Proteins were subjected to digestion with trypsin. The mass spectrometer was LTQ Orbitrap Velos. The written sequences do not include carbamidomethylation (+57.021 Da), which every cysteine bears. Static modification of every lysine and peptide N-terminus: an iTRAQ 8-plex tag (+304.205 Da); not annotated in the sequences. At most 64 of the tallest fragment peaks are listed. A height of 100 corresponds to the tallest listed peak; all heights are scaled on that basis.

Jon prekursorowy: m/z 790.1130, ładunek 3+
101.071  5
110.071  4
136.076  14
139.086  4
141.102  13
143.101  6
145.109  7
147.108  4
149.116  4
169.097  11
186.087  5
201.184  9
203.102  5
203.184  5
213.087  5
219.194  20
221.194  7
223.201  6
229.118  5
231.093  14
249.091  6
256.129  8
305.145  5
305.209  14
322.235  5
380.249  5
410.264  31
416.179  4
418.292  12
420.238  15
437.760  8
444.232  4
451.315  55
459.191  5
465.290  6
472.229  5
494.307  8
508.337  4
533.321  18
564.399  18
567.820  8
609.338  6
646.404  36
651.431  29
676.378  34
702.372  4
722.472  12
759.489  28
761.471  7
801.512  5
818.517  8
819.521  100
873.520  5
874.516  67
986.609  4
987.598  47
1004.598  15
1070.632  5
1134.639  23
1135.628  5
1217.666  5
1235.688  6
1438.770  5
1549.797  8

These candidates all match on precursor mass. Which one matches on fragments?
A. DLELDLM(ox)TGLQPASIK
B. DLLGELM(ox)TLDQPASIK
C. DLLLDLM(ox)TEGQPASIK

Answer: C (DLLLDLM(ox)TEGQPASIK). b and y ions that find a matching peak: 9 for A, 10 for B and 16 for C.

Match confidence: 99%
Matched peaks:
imm(Q): 101.071
internal-PA-CO: 141.102
internal-PA: 169.097
internal-GQ: 186.087
internal-LD: 229.118
internal-M(ox)T: 249.091
internal-PAS: 256.129
tag ion: 305.209
y5²⁺: 410.264
internal-TEGQ: 416.179
b1: 420.238
y1: 451.315
y6-H2O²⁺: 465.290
b2: 533.321
y2: 564.399
y9-NH3²⁺: 609.338
b3: 646.404
y3: 651.431
y4: 722.472
b4: 759.489
y5-H2O: 801.512
y5: 819.521
b5: 874.516
b6: 987.598
y7: 1004.598
b7-CH4SO: 1070.632
b7: 1134.639
b8-H2O: 1217.666
b8: 1235.688
b11: 1549.797